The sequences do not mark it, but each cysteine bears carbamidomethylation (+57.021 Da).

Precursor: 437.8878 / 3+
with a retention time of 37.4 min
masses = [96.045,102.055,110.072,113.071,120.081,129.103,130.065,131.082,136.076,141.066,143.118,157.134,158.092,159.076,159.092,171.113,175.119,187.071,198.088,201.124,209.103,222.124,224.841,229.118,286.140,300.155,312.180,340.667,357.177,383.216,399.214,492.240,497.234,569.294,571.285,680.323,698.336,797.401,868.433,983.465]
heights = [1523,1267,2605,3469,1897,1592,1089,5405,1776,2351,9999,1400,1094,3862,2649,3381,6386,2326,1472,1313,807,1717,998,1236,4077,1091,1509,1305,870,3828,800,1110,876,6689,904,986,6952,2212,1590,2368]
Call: GTGIDAVEWAHR
Confidence: firm
Lower-ranked matches: none
Monoisotopic mass: 1310.6367 Da
Explained intensity: 83%
Organism: Streptomyces peucetius
Stretches of unproven order: G1-T2, G3-I4
Interpreted peaks: 102.055 Imm-E | 110.072 Imm-H | 131.082 a2 | 141.066 b2-H2O | 143.118 int. GI-CO | 158.092 y1-NH3 | 159.076 b2 | 159.092 Imm-W | 171.113 int. GI | 175.119 y1 | 187.071 int. DA | 198.088 b3-H2O | 201.124 int. ID-CO | 209.103 int. AH | 229.118 int. ID | 286.140 int. GID | 300.155 int. IDA | 312.180 y2 | 340.667 y5-H2O++ | 357.177 int. GIDA | 383.216 y3 | 399.214 y6++ | 492.240 y8++ | 497.234 b6-H2O | 569.294 y4 | 680.323 y5-H2O | 698.336 y5 | 797.401 y6 | 868.433 y7 | 983.465 y8

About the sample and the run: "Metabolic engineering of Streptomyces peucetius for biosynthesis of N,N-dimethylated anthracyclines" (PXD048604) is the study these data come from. Sampled organism(s): Streptomyces peucetius subsp. caesius. Proteins were digested with trypsin. Peptides were fragmented with HCD and the spectra were recorded on Q Exactive HF.